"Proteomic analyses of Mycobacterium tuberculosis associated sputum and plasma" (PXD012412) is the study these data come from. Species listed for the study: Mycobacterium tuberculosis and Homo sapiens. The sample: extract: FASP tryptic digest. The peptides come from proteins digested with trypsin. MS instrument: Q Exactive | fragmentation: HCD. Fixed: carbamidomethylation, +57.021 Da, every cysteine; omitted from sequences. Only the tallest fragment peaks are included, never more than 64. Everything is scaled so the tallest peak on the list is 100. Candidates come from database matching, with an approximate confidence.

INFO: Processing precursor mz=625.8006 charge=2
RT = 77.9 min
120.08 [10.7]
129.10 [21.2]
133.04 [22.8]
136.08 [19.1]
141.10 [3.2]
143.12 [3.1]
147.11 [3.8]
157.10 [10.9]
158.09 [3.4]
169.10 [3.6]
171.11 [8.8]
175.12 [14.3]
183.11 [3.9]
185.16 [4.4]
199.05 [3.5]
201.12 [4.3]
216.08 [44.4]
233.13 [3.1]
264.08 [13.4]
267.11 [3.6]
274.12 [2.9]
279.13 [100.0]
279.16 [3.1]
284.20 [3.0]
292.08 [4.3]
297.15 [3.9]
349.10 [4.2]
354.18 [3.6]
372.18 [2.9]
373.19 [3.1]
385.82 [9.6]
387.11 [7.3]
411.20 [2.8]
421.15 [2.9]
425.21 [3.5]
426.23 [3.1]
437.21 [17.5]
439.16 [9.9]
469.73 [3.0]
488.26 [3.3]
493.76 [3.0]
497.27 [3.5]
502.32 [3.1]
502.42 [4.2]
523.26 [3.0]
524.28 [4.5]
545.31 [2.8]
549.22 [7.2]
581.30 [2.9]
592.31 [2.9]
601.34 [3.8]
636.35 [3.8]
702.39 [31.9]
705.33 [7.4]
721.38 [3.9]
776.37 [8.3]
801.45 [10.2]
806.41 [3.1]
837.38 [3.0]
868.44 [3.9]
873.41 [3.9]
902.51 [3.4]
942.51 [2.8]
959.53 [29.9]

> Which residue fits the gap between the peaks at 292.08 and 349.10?
The residue mass of glycine (G) is 57.02, which matches the gap of 57.02.

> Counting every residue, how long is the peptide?
Length: 11 residues.

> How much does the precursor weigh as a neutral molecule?
1249.587 Da, which is the difference m/z − 1.00728 multiplied by 2.

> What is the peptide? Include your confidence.
CMGTVTLNQAR
Assignment confidence: very high

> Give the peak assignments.
m/z 175.12: y1
m/z 488.26: y4
m/z 601.34: y5
m/z 702.39: y6
m/z 801.45: y7
m/z 902.51: y8
m/z 959.53: y9
m/z 292.08: b2
m/z 349.10: b3
m/z 549.22: b5
m/z 158.09: y1-NH3
m/z 942.51: y9-NH3
m/z 133.04: a1
m/z 264.08: a2

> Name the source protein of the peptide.
Cathelicidin antimicrobial peptide (CAMP, P49913, Homo sapiens), residues 108 to 118.

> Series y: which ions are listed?
y1, y4, y5, y6, y7, y8 and y9.

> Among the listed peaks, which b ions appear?
b2, b3 and b5.

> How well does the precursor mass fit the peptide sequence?
m/z calculated: 625.8026. Resulting error: -3.3 ppm.